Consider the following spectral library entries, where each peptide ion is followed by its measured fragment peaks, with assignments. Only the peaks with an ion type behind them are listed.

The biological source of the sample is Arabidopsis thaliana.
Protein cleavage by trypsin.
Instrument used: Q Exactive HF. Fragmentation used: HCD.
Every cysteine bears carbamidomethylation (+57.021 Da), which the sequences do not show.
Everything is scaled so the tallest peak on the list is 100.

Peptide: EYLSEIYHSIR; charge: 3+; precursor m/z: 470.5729
m/z=110.072 rel=8 ann=immonium H
m/z=136.076 rel=81 ann=immonium Y
m/z=173.129 rel=18 ann=internal LS-CO
m/z=175.120 rel=23 ann=y1
m/z=183.113 rel=8 ann=internal LS-H2O
m/z=189.088 rel=23 ann=internal SE-CO
m/z=201.124 rel=6 ann=internal LS
m/z=217.082 rel=72 ann=internal SE
m/z=256.651 rel=26 ann=y4²⁺
m/z=265.118 rel=59 ann=a2
m/z=275.103 rel=5 ann=b2-H2O
m/z=293.114 rel=5 ann=b2
m/z=301.130 rel=7 ann=internal YH
m/z=312.155 rel=19 ann=internal LSE-H2O
m/z=330.167 rel=40 ann=internal LSE
m/z=338.182 rel=25 ann=y5²⁺
m/z=375.234 rel=48 ann=y3
m/z=394.725 rel=42 ann=y6²⁺
m/z=450.241 rel=26 ann=y7-H2O²⁺
m/z=459.250 rel=26 ann=y7²⁺
m/z=502.761 rel=100 ann=y8²⁺
m/z=512.294 rel=87 ann=y4
m/z=550.300 rel=9 ann=y9-H2O²⁺
m/z=559.304 rel=36 ann=y9²⁺
m/z=675.359 rel=91 ann=y5
m/z=788.439 rel=42 ann=y6
m/z=917.479 rel=6 ann=y7
m/z=1004.525 rel=20 ann=y8
ID confidence: firm

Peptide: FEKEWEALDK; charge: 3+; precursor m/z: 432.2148
m/z=102.055 rel=11 ann=immonium E
m/z=120.081 rel=100 ann=immonium F
m/z=129.102 rel=35 ann=y1-H2O
m/z=130.087 rel=9 ann=y1-NH3
m/z=147.113 rel=16 ann=y1
m/z=157.134 rel=2 ann=internal AL-CO
m/z=159.091 rel=10 ann=immonium W
m/z=185.127 rel=2 ann=internal AL
m/z=244.129 rel=6 ann=y2-H2O
m/z=249.125 rel=12 ann=a2
m/z=262.139 rel=24 ann=y2
m/z=277.116 rel=2 ann=b2
m/z=375.223 rel=8 ann=y3
m/z=446.262 rel=23 ann=y4
m/z=509.762 rel=2 ann=y8²⁺
m/z=557.290 rel=3 ann=y5-H2O
m/z=565.277 rel=6 ann=y9-H2O²⁺
m/z=574.281 rel=2 ann=y9²⁺
m/z=575.305 rel=7 ann=y5
m/z=761.382 rel=6 ann=y6
m/z=890.412 rel=3 ann=y7
ID confidence: firm